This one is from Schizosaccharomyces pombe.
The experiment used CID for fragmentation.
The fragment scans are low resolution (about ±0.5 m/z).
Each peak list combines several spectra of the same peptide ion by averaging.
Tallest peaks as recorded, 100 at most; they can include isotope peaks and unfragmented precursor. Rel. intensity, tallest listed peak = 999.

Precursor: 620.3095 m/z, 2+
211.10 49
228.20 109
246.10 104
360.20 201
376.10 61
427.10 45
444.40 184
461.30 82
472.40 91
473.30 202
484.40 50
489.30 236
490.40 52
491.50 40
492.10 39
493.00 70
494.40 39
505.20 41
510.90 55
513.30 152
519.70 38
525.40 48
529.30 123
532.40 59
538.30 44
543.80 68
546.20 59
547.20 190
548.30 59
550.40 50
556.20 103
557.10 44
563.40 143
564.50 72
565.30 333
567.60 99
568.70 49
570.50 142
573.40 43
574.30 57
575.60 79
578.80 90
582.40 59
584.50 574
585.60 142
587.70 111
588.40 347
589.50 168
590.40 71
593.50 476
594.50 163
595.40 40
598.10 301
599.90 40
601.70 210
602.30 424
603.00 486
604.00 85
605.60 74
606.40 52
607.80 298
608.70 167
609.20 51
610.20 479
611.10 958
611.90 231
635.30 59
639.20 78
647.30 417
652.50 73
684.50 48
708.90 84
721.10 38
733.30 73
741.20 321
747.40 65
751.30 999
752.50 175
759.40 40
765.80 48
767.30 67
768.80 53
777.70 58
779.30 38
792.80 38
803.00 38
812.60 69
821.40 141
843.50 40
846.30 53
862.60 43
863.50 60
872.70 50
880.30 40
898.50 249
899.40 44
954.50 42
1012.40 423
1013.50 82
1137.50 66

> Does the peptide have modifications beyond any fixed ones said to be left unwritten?
No, none.

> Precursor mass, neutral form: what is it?
With 1.00728 as the proton mass, (m/z − 1.00728) × 2 = 1238.604 Da.

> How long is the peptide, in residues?
It contains 10 residues.

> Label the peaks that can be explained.
211.10,b2-NH3
228.20,b2 or y2-H2O
246.10,y2
360.20,y3
461.30,a4
473.30,y4
489.30,b4
490.40,b4+i
588.40,y5
589.50,y5+i
611.10,parent-H2O(2+)
635.30,b5-NH3
733.30,y6-H2O
751.30,y6
767.30,b6
863.50,b7-NH3
898.50,y7
899.40,y7+i
1012.40,y8
1013.50,y8+i

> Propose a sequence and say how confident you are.
LNNFYDLNAR
Estimated probability: 99%

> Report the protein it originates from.
Ribosome quality control complex subunit 2 (mtr1, Q9USN8), residues 26 to 35.

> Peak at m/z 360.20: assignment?
m/z 360.20 is identified as y3, representing the last 3 residues (NAR), charge 1+.